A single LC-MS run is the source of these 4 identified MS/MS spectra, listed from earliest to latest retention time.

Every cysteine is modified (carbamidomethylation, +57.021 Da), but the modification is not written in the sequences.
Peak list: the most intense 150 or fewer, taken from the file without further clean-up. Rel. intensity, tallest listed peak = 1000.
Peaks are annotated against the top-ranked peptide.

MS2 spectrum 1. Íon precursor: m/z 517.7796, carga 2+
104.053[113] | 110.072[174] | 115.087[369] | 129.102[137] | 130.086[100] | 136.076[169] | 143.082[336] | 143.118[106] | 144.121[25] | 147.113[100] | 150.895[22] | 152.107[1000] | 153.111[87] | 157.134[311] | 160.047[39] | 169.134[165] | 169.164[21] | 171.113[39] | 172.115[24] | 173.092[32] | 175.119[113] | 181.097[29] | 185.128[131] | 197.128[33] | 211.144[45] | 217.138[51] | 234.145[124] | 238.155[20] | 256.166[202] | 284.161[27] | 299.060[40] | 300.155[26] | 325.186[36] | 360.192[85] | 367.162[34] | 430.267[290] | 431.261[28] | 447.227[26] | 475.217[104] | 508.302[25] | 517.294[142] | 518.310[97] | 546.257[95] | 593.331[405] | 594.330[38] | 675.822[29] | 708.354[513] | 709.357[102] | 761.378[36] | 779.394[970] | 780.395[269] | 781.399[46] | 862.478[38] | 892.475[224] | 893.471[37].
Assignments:
147.113 y1+ +K
234.145 y2+ +S
430.267 y3+ +K[Crotonyl]
593.331 y4+ +Y
708.354 y5+ +D
779.394 y6+ +A
892.475 y7+ +I
143.082 b2+ +AA
256.166 b3+ +I
129.102 y1-H2O+
130.086 y1-NH3+
761.378 y6-H2O+
238.155 b3-H2O+
115.087 a2+
157.134 int. AI-CO
185.128 int. AI
284.161 int. K[Crotonyl]S
300.155 int. IAD
360.192 int. YK[Crotonyl]
447.227 int. YK[Crotonyl]S
475.217 int. DYK[Crotonyl]
546.257 int. ADYK[Crotonyl]
136.076 immonium Y
594.330 y4+ isotope
709.357 y5+ isotope
780.395 y6+ isotope
781.399 y6+ 2nd isotope
893.471 y7+ isotope
Call: AAIADYK[Crotonyl]SK
Certainty: 99%
Other contenders: none close

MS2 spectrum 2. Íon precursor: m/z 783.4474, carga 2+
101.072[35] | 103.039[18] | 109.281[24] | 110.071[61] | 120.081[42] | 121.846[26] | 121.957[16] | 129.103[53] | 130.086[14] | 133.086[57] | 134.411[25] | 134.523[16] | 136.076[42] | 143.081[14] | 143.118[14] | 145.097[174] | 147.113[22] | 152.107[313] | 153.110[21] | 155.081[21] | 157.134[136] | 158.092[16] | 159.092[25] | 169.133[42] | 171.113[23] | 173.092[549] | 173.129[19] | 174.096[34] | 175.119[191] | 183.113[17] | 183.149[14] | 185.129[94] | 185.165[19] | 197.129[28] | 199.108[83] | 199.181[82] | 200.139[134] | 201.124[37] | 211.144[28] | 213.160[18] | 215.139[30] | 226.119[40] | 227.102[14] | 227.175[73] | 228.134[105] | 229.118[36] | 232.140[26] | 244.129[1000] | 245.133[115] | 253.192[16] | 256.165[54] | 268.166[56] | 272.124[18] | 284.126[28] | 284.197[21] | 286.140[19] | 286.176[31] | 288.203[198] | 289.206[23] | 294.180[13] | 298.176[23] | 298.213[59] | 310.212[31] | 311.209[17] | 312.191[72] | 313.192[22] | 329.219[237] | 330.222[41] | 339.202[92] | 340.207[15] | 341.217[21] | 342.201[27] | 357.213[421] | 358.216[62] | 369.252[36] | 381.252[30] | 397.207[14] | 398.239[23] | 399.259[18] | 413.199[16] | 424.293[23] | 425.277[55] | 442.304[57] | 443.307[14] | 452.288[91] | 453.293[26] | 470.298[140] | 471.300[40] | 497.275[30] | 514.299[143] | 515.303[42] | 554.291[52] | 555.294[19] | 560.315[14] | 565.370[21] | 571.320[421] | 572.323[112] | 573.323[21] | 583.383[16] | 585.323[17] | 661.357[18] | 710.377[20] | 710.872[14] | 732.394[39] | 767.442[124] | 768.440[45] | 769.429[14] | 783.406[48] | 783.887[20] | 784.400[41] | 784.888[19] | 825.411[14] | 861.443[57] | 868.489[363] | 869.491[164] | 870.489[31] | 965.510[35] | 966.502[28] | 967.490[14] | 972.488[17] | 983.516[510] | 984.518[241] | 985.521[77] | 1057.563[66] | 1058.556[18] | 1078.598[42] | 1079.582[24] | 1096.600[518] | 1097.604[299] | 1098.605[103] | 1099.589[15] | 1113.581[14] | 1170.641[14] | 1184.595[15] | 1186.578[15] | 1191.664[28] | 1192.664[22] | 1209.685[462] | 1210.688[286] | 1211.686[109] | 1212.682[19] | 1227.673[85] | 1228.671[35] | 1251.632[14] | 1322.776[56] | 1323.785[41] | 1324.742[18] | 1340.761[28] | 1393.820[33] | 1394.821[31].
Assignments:
175.119 y1+ +R
288.203 y2+ +I
514.299 y4+ +PE
571.320 y5+ +G
767.442 y6+ +K[Crotonyl]
868.489 y7+ +T
983.516 y8+ +D
1096.600 y9+ +L
1209.685 y10+ +L
1322.776 y11+ +I
173.092 b2+ +TA
244.129 b3+ +A
357.213 b4+ +I
470.298 b5+ +L
583.383 b6+ +L
158.092 y1-NH3+
497.275 y4-NH3+
554.291 y5-NH3+
965.510 y8-H2O+
1078.598 y9-H2O+
1079.582 y9-NH3+
1191.664 y10-H2O+
155.081 b2-H2O+
226.119 b3-H2O+
339.202 b4-H2O+
452.288 b5-H2O+
565.370 b6-H2O+
145.097 a2+
329.219 a4+
442.304 a5+
143.081 int. AA
157.134 int. AI-CO
185.129 int. AI
199.108 int. PE-CO
199.181 int. IL-CO
201.124 int. LD-CO
227.102 int. PE
227.175 int. IL
229.118 int. LD
256.165 int. AAI
284.126 int. GPE
298.176 int. TK[Crotonyl]
298.213 int. AIL
342.201 int. LLD
369.252 int. AAIL
397.207 int. GPEI
174.096 b2+ isotope
245.133 b3+ isotope
289.206 y2+ isotope
330.222 a4+ isotope
340.207 b4-H2O+ isotope
358.216 b4+ isotope
443.307 a5+ isotope
453.293 b5-H2O+ isotope
471.300 b5+ isotope
515.303 y4+ isotope
555.294 y5-NH3+ isotope
572.323 y5+ isotope
573.323 y5+ 2nd isotope
768.440 y6+ isotope
869.491 y7+ isotope
870.489 y7+ 2nd isotope
984.518 y8+ isotope
985.521 y8+ 2nd isotope
1097.604 y9+ isotope
1098.605 y9+ 2nd isotope
1192.664 y10-H2O+ isotope
1210.688 y10+ isotope
1211.686 y10+ 2nd isotope
1212.682 y10+ 3rd isotope
1323.785 y11+ isotope
Call: TAAILLDTK[Crotonyl]GPEIR
Certainty: 99%
Other contenders: none close

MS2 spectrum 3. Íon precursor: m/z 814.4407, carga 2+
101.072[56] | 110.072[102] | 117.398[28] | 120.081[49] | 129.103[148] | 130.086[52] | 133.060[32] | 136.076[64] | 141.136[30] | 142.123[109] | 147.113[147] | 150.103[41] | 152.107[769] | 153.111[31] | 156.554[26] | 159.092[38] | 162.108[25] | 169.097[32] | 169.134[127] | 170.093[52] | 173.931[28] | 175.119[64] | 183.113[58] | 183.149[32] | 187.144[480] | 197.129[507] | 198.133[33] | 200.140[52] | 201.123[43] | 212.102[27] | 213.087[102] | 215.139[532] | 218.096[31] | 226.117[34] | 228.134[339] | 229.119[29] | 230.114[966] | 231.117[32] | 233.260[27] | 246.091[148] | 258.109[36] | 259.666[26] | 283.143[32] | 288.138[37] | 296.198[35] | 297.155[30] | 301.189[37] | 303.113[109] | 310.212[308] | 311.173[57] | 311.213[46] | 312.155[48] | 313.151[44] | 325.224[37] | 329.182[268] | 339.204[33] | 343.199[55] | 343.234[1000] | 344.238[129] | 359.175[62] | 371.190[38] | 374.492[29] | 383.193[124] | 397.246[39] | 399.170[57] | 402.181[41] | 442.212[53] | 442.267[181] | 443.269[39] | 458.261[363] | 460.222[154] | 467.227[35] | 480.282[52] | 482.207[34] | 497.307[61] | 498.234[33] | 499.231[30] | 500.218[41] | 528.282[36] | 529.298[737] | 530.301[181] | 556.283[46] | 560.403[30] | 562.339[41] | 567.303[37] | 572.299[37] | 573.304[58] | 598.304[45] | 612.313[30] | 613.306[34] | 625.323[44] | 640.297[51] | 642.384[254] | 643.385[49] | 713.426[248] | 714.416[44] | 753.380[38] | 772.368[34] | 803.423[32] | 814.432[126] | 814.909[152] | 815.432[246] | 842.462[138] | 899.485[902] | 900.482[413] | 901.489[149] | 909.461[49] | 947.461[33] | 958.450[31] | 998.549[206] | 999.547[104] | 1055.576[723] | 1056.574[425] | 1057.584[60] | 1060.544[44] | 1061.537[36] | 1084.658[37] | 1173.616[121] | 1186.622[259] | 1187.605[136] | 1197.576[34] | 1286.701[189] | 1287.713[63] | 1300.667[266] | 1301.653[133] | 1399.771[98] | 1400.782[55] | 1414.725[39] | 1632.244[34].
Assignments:
147.113 y1+ +K
343.234 y2+ +K[Crotonyl]
458.261 y3+ +D
529.298 y4+ +A
642.384 y5+ +I
713.426 y6+ +A
842.462 y7+ +E
899.485 y8+ +G
998.549 y9+ +V
1055.576 y10+ +G
1186.622 y11+ +M
1300.667 y12+ +N
215.139 b2+ +IT
442.267 b4+ +LN
573.304 b5+ +M
129.103 y1-H2O+
130.086 y1-NH3+
325.224 y2-H2O+
197.129 b2-H2O+
310.212 b3-H2O+
556.283 b5-NH3+
612.313 b6-H2O+
613.306 b6-NH3+
187.144 a2+
200.140 int. LN-CO
218.096 int. NM-CO
228.134 int. LN
246.091 int. NM
258.109 int. GEA
288.138 int. MGV
303.113 int. NMG
311.173 int. TLN-H2O
312.155 int. DK[Crotonyl]
329.182 int. TLN
359.175 int. LNM
371.190 int. GEAI
383.193 int. ADK[Crotonyl]
402.181 int. NMGV
460.222 int. TLNM
198.133 b2-H2O+ isotope
311.213 b3-H2O+ isotope
344.238 y2+ isotope
443.269 b4+ isotope
530.301 y4+ isotope
643.385 y5+ isotope
900.482 y8+ isotope
901.489 y8+ 2nd isotope
999.547 y9+ isotope
1056.574 y10+ isotope
1057.584 y10+ 2nd isotope
Call: ITLNMGVGEAIADK[Crotonyl]K
Certainty: 99%
Other contenders: none close

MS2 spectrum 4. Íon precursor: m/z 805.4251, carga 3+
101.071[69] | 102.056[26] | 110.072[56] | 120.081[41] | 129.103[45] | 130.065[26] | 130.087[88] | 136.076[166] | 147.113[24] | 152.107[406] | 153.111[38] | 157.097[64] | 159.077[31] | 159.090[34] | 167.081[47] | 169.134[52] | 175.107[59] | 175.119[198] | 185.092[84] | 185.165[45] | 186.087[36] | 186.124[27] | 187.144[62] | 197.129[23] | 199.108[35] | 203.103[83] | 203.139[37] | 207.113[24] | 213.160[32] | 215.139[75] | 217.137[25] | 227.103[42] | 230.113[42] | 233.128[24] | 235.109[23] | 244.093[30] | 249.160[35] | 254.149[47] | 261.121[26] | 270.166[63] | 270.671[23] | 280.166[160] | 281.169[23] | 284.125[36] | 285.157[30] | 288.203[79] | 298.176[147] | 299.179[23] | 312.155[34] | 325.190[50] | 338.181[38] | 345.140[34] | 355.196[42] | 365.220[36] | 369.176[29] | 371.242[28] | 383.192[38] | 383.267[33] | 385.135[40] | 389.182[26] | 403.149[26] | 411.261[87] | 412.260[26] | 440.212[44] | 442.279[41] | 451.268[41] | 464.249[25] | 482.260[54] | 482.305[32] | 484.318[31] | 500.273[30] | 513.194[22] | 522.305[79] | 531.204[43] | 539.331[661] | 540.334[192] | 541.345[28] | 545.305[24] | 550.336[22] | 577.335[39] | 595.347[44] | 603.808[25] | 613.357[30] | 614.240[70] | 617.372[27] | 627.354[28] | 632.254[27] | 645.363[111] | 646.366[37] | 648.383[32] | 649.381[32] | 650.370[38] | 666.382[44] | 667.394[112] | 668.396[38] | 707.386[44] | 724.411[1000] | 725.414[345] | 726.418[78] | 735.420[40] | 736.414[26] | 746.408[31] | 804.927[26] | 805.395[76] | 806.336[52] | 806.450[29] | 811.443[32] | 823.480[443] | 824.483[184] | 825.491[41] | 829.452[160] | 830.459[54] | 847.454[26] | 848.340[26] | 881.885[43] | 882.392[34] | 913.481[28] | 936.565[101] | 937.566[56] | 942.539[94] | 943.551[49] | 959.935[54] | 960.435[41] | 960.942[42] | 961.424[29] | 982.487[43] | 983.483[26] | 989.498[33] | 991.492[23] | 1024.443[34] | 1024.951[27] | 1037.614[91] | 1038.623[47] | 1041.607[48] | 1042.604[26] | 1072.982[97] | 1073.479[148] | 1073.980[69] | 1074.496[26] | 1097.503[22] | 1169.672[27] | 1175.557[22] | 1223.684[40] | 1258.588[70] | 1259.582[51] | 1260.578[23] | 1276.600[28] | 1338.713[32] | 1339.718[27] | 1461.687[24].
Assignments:
175.119 y1+ +R
371.242 y2+ +K[Crotonyl]
186.124 y2++
442.279 y3+ +A
539.331 y4+ +P
270.166 y4++
667.394 y5+ +Q
724.411 y6+ +G
823.480 y7+ +V
936.565 y8+ +L
1037.614 y9+ +T
1223.684 y11+ +GE
1338.713 y12+ +D
203.103 b2+ +TT
500.273 b5+ +PSI
613.357 b6+ +I
847.454 b8+ +AY
522.305 y4-NH3+
650.370 y5-NH3+
707.386 y6-NH3+
185.092 b2-H2O+
369.176 b4-H2O+
482.260 b5-H2O+
595.347 b6-H2O+
666.382 b7-H2O+
829.452 b8-H2O+
1461.687 b14-NH3+
175.107 a2+
129.103 int. VG-CO
157.097 int. VG
185.165 int. LV-CO
186.087 int. GQ
187.144 int. TL-CO
197.129 int. TL-H2O
199.108 int. TP
207.113 int. AY-CO
213.160 int. LV
215.139 int. TL
230.113 int. TQ
235.109 int. AY
244.093 int. QD
280.166 int. PSI-H2O
285.157 int. VGQ
298.176 int. PSI
345.140 int. TQD
365.220 int. PAK[Crotonyl]
403.149 int. DGET
411.261 int. PSII
645.363 int. PSIIAY
101.071 immonium Q
102.056 immonium E
136.076 immonium Y
270.671 y4++ isotope
281.169 int. PSI-H2O isotope
299.179 int. PSI isotope
540.334 y4+ isotope
646.366 int. PSIIAY isotope
668.396 y5+ isotope
725.414 y6+ isotope
726.418 y6+ 2nd isotope
824.483 y7+ isotope
825.491 y7+ 2nd isotope
830.459 b8-H2O+ isotope
937.566 y8+ isotope
1038.623 y9+ isotope
1339.718 y12+ isotope
Call: TTPSIIAYTQDGETLVGQPAK[Crotonyl]R
Certainty: 99%
Other contenders: none close

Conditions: The sample analysed here came from Escherichia coli. Conditions of this sample: material: whole-cell protein; genotype: wild type; extract: crotonyl-lysine peptide enrichment. Digestion protease: trypsin. Which instrument and fragmentation? Q Exactive and HCD.